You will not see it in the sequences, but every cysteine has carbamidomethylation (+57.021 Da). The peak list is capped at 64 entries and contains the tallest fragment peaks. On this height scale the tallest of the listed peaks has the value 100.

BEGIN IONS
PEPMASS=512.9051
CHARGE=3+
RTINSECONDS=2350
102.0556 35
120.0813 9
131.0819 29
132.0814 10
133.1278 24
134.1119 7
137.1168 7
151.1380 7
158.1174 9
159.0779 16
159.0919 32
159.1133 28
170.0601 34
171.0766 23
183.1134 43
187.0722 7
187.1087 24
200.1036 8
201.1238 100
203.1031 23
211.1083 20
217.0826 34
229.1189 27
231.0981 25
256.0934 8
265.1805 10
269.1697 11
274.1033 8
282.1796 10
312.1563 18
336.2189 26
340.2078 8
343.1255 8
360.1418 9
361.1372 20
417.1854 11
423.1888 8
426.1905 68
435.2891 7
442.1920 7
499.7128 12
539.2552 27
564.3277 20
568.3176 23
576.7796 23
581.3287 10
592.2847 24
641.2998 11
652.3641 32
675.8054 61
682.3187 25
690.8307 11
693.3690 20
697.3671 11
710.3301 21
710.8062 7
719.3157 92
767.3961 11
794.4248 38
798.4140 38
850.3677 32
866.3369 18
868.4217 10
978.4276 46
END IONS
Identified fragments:
592.2847  y4
850.3677  y6 +EE
978.4276  y7 +Q
539.2552  y8^2+ +V
675.8054  y11^2+ +GTD
719.3157  y12^2+ +S
187.1087  b2 +VS
710.8062  y12-NH3^2+
442.1920  b5-H2O
159.1133  a2
256.0934  int GTD-H2O
274.1033  int GTD
361.1372  int SGTD
102.0556  imm. E
Assignment: VSGTDVQEECREK
Est. probability: 0.99
Other contenders: none close
Precursor mass error: +3.2 ppm | Explained intensity: 29% | Protein: Nuclear autoantigenic sperm protein (NASP, P49321) | Measured neutral mass: 1535.693 Da

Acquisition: This one is from Homo sapiens. Experimental condition: material: cultured cells; method: SILAC triplex (light, medium, heavy), Q Exactive HCD DDA; mixed cell types: embryonic stem cells, embryonic stem cell-derived MSC, bone marrow-derived MSC; extract: cytosolic protein fraction; fraction: 1. Fragmentation used: HCD.